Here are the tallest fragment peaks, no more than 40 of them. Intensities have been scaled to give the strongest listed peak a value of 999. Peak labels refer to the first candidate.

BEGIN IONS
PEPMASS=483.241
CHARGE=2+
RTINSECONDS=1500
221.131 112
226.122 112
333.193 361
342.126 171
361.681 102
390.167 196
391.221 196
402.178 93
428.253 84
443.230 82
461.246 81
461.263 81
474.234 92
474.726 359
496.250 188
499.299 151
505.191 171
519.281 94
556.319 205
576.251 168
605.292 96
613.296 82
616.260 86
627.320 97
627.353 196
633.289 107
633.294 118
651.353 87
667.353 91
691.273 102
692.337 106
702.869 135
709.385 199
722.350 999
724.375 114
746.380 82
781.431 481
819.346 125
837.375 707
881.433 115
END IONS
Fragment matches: b2-H2O (226.122), y2 (333.193), y5(2+) (361.681), int(PEY) (390.167), parent-H2O(2+) (474.234), parent-NH3(2+) (474.726), y3 (496.250), int(DPEY) (505.191), a5 (605.292), b5-NH3 (616.260), b5 (633.289), y5 (722.350), y6 (837.375)
Top candidate: KDPEYWK - 0.85
PTMs: none
Elemental formula: C46H64N10O13
Calculated monoisotopic mass: 964.4654 Da
Share of listed intensity explained: 50%
Bonds covered: 4 of 6
Precursor neutral mass: 964.467 Da
Order not shown by the fragments: P3-E4, W6-K7

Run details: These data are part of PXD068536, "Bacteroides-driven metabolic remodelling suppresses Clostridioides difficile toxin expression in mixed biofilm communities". Sample origin: Phocaeicola dorei CL02T00C15. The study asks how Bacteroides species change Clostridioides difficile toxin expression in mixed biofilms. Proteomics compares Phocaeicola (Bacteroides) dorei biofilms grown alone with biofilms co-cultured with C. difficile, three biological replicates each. Biofilms in SAB+ medium under anaerobic conditions; tryptic digestion; label-free nanoLC (C18 PepSep) coupled to timsTOF Pro in DDA-PASEF mode. Conditions of this sample: strain: CL02T00C15; medium: SAB+ broth. Enzyme: trypsin. Analysis was carried out on timsTOF Pro.